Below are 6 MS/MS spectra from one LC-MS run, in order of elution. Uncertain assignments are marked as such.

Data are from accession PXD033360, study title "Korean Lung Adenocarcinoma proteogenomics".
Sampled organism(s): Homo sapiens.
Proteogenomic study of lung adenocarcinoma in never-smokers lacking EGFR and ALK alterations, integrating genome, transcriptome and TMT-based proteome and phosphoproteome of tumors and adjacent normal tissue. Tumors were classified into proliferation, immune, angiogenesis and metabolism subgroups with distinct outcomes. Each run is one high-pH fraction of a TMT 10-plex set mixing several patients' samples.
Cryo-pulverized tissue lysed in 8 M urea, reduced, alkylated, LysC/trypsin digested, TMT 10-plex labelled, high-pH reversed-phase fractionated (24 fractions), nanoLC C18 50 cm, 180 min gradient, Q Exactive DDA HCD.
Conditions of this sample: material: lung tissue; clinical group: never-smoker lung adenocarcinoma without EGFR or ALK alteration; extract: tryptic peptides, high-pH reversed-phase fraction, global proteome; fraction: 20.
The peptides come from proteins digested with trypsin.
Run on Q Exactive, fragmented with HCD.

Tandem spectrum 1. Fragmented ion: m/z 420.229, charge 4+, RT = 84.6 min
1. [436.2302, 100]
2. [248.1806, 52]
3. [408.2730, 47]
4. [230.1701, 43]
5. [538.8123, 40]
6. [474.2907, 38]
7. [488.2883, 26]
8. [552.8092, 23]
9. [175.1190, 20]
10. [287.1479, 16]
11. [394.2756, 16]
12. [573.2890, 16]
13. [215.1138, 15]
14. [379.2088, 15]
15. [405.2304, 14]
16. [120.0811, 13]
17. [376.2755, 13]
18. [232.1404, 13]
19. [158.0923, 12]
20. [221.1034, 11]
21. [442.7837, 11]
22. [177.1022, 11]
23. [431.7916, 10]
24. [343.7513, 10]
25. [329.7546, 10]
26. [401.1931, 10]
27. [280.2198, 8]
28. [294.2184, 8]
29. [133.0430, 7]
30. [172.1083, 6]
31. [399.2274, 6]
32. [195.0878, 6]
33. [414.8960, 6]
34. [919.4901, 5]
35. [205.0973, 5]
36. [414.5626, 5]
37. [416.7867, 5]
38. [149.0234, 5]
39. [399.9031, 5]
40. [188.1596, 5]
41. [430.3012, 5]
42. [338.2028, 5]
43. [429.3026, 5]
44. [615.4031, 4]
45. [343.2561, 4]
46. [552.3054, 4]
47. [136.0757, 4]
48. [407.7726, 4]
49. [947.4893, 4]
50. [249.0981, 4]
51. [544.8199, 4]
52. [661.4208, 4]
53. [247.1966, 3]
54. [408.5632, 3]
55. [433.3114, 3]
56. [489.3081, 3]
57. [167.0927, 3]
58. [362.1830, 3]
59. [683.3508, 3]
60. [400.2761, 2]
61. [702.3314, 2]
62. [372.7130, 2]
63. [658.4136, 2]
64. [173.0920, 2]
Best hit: (tmt)-K(tmt)VEC(cam)EHGFGR selected as M+1 (prob. 0.99)
Modifications: a TMT 6/10/11-plex tag on the N-terminus, a TMT 6/10/11-plex tag on K1 and carbamidomethylation on C4 | Theoretical neutral mass: 1675.8870 Da | Matched intensity: 55% | Cleavages seen: 9 of 9
Assignments: 436.2302 -> y4 | 408.2730 -> b3(2+) | 230.1701 -> intact tag | 488.2883 -> b4(2+) | 552.8092 -> b5(2+) | 175.1190 -> y1 | 287.1479 -> y5(2+) | 573.2890 -> y5 | 215.1138 -> y2-NH3 | 379.2088 -> y3 | 120.0811 -> F immonium | 232.1404 -> y2 | 158.0923 -> y1-NH3 | 177.1022 -> internal-GF-CO | 343.7513 -> b2(2+) | 294.2184 -> b1(2+) | 133.0430 -> C(cam) immonium | 195.0878 -> internal-HG | 414.8960 -> b6(3+) M+1 | 205.0973 -> internal-GF | 414.5626 -> b6(3+) | 167.0927 -> internal-HG-CO | 362.1830 -> y3-NH3 | 702.3314 -> y6

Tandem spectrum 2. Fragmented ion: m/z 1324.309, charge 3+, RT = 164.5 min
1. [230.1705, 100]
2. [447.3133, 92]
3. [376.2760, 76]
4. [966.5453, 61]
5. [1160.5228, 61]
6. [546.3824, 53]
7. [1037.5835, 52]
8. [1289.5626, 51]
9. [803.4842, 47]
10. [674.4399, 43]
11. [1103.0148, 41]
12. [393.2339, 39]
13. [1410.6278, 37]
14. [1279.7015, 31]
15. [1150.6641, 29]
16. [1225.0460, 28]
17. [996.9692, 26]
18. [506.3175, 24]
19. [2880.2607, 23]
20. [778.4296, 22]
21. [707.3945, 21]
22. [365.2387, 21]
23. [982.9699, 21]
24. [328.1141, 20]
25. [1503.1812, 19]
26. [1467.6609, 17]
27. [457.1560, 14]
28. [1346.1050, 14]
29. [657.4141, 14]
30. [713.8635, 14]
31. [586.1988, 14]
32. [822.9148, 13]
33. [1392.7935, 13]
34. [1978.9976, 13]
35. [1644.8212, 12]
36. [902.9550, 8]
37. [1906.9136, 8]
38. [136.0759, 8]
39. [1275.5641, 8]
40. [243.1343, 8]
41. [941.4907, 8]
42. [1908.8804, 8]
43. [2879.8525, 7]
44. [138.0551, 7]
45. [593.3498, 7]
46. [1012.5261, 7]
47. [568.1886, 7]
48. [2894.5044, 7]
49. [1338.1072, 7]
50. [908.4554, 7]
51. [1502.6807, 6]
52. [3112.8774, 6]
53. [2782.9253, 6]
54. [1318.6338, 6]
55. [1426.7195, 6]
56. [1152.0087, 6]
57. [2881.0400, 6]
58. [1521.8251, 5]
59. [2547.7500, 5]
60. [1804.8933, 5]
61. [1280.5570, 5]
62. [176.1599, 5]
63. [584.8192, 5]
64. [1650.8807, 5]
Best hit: (tmt)-YLSNAYAREEFASTC(cam)PDDEEIELAYEQVAK(tmt) selected as M+1 (prob. 0.99)
Modifications: a TMT 6/10/11-plex tag on the N-terminus, carbamidomethylation on C15 and a TMT 6/10/11-plex tag on K30 | Theoretical neutral mass: 3968.9032 Da | Matched intensity: 86% | Cleavages seen: 24 of 29
Assignments: 230.1705 -> intact tag | 447.3133 -> y2 | 376.2760 -> y1 | 966.5453 -> y6 | 1160.5228 -> b18(2+) | 546.3824 -> y3 | 1037.5835 -> y7 | 1289.5626 -> b20(2+) | 803.4842 -> y5 | 674.4399 -> y4 | 1103.0148 -> b17(2+) | 393.2339 -> b1 | 1410.6278 -> b22(2+) | 1279.7015 -> y9 | 1150.6641 -> y8 | 1225.0460 -> b19(2+) | 996.9692 -> b15(2+) | 506.3175 -> b2 | 778.4296 -> b5 | 707.3945 -> b4 | 365.2387 -> a1 | 328.1141 -> internal-PDD | 1503.1812 -> b24(2+) M+1 | 457.1560 -> internal-PDDE | 1346.1050 -> b21(2+) | 657.4141 -> y4-NH3 | 713.8635 -> b10(2+) | 586.1988 -> internal-PDDEE | 822.9148 -> b12(2+) | 1392.7935 -> y10 | 1644.8212 -> b12 | 136.0759 -> Y immonium | 243.1343 -> internal-EI | 941.4907 -> b6 | 593.3498 -> b3 | 1012.5261 -> b7 | 1502.6807 -> b24(2+) | 1426.7195 -> b10 | 1152.0087 -> b18-NH3(2+) | 1521.8251 -> y11 | 1280.5570 -> b20-H2O(2+) | 584.8192 -> b8(2+) | 1650.8807 -> y12

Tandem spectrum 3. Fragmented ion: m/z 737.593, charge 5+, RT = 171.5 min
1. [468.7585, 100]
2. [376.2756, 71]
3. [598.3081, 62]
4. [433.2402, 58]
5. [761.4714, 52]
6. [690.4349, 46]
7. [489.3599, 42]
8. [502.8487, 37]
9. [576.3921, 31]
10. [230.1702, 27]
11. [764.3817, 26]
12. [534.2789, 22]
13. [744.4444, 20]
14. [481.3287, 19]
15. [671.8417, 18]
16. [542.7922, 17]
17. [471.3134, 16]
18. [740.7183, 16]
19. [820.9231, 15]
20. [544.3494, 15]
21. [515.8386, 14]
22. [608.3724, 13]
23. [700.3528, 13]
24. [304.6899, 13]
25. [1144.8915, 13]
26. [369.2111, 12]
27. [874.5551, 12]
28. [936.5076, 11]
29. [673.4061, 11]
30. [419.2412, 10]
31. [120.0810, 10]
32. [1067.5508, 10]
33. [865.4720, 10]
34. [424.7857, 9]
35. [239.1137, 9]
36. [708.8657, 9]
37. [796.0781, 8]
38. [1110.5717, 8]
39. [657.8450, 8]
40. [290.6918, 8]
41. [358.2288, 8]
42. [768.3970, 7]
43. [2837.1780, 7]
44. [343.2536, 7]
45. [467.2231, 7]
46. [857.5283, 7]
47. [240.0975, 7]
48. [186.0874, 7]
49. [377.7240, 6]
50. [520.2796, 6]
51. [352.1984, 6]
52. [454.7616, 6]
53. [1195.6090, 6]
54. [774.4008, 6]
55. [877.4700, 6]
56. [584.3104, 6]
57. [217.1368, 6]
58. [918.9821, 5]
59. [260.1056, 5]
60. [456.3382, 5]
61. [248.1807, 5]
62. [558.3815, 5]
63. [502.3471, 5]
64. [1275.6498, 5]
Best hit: (tmt)-QLHEQAMQFGQLLTHLDTTQQMIANSLK(tmt) selected as M+1 (prob. 0.90); or (tmt)-QLHEQAMQFGQLLTHLDTTQQ(deam)MIANSLK(tmt) (prob. 0.05)
Modifications: a TMT 6/10/11-plex tag on the N-terminus and a TMT 6/10/11-plex tag on K28 | Theoretical neutral mass: 3681.9377 Da | Matched intensity: 78% | Cleavages seen: 22 of 27
Assignments, taking the likeliest candidate: 468.7585 -> b6(2+) | 376.2756 -> y1 | 598.3081 -> b8(2+) | 433.2402 -> b5(2+) | 761.4714 -> y5 | 690.4349 -> y4 | 489.3599 -> y2 | 576.3921 -> y3 | 230.1702 -> intact tag | 764.3817 -> b11(2+) | 534.2789 -> b7(2+) | 744.4444 -> y5-NH3 | 671.8417 -> b9(2+) | 471.3134 -> b2 | 740.7183 -> b17(3+) | 820.9231 -> b12(2+) | 608.3724 -> b3 | 700.3528 -> b10(2+) | 304.6899 -> b3(2+) | 369.2111 -> b4(2+) | 874.5551 -> y6 | 936.5076 -> b6 | 673.4061 -> y4-NH3 | 120.0810 -> F immonium | 1067.5508 -> b7 | 865.4720 -> b5 | 239.1137 -> internal-TH | 1110.5717 -> b17(2+) | 358.2288 -> b1 | 467.2231 -> internal-THLD | 857.5283 -> y6-NH3 | 186.0874 -> internal-GQ | 352.1984 -> internal-LTH | 1195.6090 -> b8 | 774.4008 -> b18(3+) | 877.4700 -> b13(2+) | 918.9821 -> b14-H2O(2+) | 260.1056 -> internal-MQ | 558.3815 -> y3-H2O | 1275.6498 -> b20(2+)

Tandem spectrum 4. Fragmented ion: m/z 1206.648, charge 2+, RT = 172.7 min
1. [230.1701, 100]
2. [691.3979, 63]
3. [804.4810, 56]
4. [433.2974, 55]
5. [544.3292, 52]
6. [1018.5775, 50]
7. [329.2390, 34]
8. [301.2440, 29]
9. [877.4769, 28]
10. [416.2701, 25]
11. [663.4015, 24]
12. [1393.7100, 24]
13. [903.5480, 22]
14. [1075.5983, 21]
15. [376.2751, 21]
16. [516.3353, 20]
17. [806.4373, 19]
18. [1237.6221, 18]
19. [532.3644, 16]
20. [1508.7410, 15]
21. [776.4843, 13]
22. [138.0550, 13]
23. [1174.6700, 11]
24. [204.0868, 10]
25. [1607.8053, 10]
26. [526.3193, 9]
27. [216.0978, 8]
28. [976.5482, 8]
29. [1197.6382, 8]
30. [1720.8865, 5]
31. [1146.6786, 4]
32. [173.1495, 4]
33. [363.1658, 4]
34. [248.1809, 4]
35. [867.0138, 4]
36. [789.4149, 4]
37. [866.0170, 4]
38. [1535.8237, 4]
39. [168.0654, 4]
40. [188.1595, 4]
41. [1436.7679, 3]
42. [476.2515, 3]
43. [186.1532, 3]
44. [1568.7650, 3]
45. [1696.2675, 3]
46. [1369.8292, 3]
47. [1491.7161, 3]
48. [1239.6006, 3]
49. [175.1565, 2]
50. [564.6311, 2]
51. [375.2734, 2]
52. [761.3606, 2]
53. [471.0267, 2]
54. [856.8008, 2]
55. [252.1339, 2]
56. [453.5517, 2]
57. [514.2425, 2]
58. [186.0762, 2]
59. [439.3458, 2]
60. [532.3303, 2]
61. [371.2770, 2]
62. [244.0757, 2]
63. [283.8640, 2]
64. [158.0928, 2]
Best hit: (tmt)-VSQFLVDGVC(cam)TVANC(cam)VGK(tmt) selected as M+1 (prob. 0.99)
Modifications: a TMT 6/10/11-plex tag on the N-terminus, carbamidomethylation on C10, carbamidomethylation on C15 and a TMT 6/10/11-plex tag on K18 | Theoretical neutral mass: 2410.2754 Da | Matched intensity: 89% | Cleavages seen: 15 of 17
Assignments: 230.1701 -> intact tag | 691.3979 -> b4 | 804.4810 -> b5 | 433.2974 -> y2 | 544.3292 -> b3 | 1018.5775 -> b7 | 329.2390 -> b1 | 301.2440 -> a1 | 877.4769 -> y6 | 416.2701 -> b2 | 663.4015 -> a4 | 1393.7100 -> y11 | 903.5480 -> b6 | 1075.5983 -> b8 | 376.2751 -> y1 | 516.3353 -> a3 | 806.4373 -> y5 | 1237.6221 -> y9 | 532.3644 -> y3 | 1508.7410 -> y12 | 776.4843 -> a5 | 1174.6700 -> b9 | 1607.8053 -> y13 | 526.3193 -> b3-H2O | 216.0978 -> internal-SQ | 976.5482 -> y7 | 1197.6382 -> p-NH3(2+) | 1720.8865 -> y14 | 1146.6786 -> a9 | 363.1658 -> internal-SQF | 789.4149 -> y5-NH3 | 476.2515 -> internal-SQFL | 1491.7161 -> y12-NH3

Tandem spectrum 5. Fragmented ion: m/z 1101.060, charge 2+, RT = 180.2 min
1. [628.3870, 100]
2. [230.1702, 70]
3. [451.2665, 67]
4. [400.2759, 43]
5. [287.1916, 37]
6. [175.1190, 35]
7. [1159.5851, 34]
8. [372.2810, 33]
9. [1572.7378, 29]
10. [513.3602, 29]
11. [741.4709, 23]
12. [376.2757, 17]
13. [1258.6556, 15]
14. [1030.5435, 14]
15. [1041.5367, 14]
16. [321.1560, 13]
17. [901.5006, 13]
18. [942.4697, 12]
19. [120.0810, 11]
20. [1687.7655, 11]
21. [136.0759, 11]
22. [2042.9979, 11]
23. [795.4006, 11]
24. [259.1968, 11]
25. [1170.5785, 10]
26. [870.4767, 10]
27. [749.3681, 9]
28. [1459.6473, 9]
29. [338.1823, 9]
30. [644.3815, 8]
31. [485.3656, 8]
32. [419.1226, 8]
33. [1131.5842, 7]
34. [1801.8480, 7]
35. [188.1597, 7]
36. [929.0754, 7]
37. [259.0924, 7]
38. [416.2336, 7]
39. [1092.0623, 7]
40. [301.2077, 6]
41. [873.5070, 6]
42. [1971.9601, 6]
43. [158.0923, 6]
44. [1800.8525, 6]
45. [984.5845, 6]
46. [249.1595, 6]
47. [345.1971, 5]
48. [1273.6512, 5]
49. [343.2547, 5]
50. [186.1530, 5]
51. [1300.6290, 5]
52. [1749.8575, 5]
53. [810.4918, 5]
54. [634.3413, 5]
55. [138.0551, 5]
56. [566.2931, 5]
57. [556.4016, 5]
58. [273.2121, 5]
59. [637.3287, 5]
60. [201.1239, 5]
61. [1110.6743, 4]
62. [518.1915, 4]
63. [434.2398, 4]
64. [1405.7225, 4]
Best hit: (tmt)-GLLDLC(cam)EEVFGTADLYR selected as M+1 (prob. 0.99)
Modifications: a TMT 6/10/11-plex tag on the N-terminus and carbamidomethylation on C6 | Theoretical neutral mass: 2199.1085 Da | Matched intensity: 81% | Cleavages seen: 15 of 16
Assignments: 628.3870 -> b4 | 230.1702 -> intact tag | 451.2665 -> y3 | 400.2759 -> b2 | 287.1916 -> b1 | 175.1190 -> y1 | 1159.5851 -> b8 | 372.2810 -> a2 | 1572.7378 -> y13 | 513.3602 -> b3 | 741.4709 -> b5 | 1258.6556 -> b9 | 1030.5435 -> b7 | 1041.5367 -> y9 | 321.1560 -> y2-NH3 | 901.5006 -> b6 | 942.4697 -> y8 | 120.0810 -> F immonium | 1687.7655 -> y14 | 136.0759 -> Y immonium | 795.4006 -> y7 | 259.1968 -> a1 | 1170.5785 -> y10 | 1459.6473 -> y12 | 338.1823 -> y2 | 485.3656 -> a3 | 419.1226 -> internal-C(cam)EE | 1801.8480 -> y15 M+1 | 259.0924 -> internal-EE | 873.5070 -> a6 | 158.0923 -> y1-NH3 | 1800.8525 -> y15 | 1749.8575 -> b14 | 566.2931 -> y4 | 637.3287 -> y5 | 518.1915 -> internal-DLC(cam)E | 434.2398 -> y3-NH3 | 1405.7225 -> b10

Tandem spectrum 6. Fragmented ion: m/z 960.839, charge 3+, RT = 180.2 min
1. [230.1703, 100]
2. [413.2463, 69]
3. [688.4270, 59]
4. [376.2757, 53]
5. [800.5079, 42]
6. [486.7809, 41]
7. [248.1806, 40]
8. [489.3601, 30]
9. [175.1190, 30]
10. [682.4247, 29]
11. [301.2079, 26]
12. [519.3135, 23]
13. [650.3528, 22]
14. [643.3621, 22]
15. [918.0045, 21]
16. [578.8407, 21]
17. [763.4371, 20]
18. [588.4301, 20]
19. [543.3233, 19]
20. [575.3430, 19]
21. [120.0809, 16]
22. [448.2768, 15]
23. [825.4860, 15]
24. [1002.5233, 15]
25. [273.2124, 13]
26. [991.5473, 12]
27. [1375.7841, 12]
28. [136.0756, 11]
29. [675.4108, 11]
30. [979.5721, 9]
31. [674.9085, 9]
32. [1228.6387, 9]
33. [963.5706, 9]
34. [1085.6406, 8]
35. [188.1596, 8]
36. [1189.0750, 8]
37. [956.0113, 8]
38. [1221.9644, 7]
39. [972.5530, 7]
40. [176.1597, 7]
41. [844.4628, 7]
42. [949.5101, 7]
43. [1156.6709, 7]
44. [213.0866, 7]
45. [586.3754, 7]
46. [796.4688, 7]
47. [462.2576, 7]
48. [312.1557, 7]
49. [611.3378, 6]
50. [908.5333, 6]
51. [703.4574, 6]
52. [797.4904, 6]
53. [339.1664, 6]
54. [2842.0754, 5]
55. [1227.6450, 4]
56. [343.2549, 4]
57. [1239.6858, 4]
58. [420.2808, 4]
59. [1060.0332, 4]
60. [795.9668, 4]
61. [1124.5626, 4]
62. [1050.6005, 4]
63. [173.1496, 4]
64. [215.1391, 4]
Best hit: (tmt)-MTLLHFLAELC(cam)ENDYPDVLK(tmt) selected as M+1 (prob. 0.80); or (tmt)-MTLLHFLAELC(cam)EN(deam)DYPDVLK(tmt) (prob. 0.15)
Assignments, taking the likeliest candidate: 230.1703 -> intact tag | 413.2463 -> b5(2+) | 688.4270 -> b4 | 376.2757 -> y1 | 800.5079 -> y5 | 486.7809 -> b6(2+) | 489.3601 -> y2 | 643.3621 -> b9(2+) | 578.8407 -> b8(2+) | 588.4301 -> y3 | 543.3233 -> b7(2+) | 575.3430 -> b3 | 120.0809 -> F immonium | 825.4860 -> b5 | 136.0756 -> Y immonium | 963.5706 -> y6 | 1085.6406 -> b7 | 972.5530 -> b6 | 1156.6709 -> b8 | 213.0866 -> internal-PD | 462.2576 -> b2 | 312.1557 -> internal-PDV | 703.4574 -> y4 | 797.4904 -> a5 | 215.1391 -> internal-TL